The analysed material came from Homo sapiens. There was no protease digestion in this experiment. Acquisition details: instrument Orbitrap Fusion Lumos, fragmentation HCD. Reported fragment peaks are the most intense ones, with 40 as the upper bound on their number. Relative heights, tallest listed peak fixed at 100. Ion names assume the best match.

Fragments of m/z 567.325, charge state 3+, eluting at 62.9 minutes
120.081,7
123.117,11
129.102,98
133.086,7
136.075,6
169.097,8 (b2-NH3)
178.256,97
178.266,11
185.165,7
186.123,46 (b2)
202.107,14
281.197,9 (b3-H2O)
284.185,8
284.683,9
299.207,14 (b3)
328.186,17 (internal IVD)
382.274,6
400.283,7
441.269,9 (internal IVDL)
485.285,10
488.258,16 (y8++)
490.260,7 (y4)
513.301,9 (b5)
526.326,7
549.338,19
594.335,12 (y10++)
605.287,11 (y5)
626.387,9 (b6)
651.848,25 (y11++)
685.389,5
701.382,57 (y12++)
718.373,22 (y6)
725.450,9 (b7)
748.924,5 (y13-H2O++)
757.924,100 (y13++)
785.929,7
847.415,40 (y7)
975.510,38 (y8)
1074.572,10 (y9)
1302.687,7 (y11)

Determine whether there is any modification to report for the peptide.
None.

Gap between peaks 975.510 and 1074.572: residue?
The separation is 99.062, consistent with valine (V) at residue mass 99.068.

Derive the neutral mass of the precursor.
1698.953 Da, where the mass equals 3 times (m/z − 1.00728).

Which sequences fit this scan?
GKIVDLVKELDRDTV (confidence 99%)

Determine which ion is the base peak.
m/z 757.924 is identified as y13++, representing the last 13 residues (IVDLVKELDRDTV), charge 2+.

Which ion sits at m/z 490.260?
The peak at m/z 490.260 is the ion y4, which here means the last 4 residues (RDTV), charge 1+.

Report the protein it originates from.
Alpha-1-antitrypsin (SERPINA1, P01009), residues 191 to 205.

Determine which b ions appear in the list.
b2, b3, b5, b6 and b7.